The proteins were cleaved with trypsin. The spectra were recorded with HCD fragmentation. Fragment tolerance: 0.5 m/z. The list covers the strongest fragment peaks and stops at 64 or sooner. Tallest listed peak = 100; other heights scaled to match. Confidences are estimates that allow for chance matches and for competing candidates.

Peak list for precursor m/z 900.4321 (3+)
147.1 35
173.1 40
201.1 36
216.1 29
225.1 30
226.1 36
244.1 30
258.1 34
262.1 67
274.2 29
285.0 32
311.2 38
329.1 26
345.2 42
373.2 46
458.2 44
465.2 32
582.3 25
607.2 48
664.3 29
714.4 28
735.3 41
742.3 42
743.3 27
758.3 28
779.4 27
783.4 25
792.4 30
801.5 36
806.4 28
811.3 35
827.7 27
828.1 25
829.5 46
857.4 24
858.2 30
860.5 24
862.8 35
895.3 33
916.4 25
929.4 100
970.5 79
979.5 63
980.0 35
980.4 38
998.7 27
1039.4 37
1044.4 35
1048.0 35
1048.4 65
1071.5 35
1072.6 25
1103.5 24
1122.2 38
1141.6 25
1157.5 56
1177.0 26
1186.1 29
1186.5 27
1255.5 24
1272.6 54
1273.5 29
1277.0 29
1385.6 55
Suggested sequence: LSQEFHSLEDKLDLDH[Carbamidomethyl]KSEEDK [tentative, 45%]; else LSQEFHSLEDKLDLDHKSE[Carbamidomethyl]EDK [doubtful, 25%]; else LSQEFHSLEDKLDLDHK[Carbamidomethyl]SEEDK [doubtful, 15%]; else LSQEFHSLEDKLDLDHKSEE[Carbamidomethyl]DK [doubtful, 5%]
Same sequence; the site is what is uncertain.
Observed mass: 2698.274 Da
Fragment assignments under the best match: 147.1 = y1, 262.1 = y2, 607.2 = y5, 735.3 = y6, 929.4 = y7, 465.2 = y7^2+, 1044.4 = y8, 1157.5 = y9, 1272.6 = y10, 1385.6 = y11, 979.5 = y16^2+, 1048.4 = y17^2+, 1186.1 = y19^2+, 862.8 = y21^3+, 201.1 = b2, 329.1 = b3, 458.2 = b4, 742.3 = b6, 1071.5 = b9, 1186.5 = b10, 714.4 = b12^2+, 1277.0 = b21^2+, 244.1 = y2-H2O, 1255.5 = y10-NH3, 1177.0 = y19-H2O^2+, 311.2 = b3-H2O, 811.3 = b7-H2O, 173.1 = a2, 806.4 = y13-NH3^2+ or y13-H2O^2+, 1072.6 = b9 13C, 1273.5 = y10 13C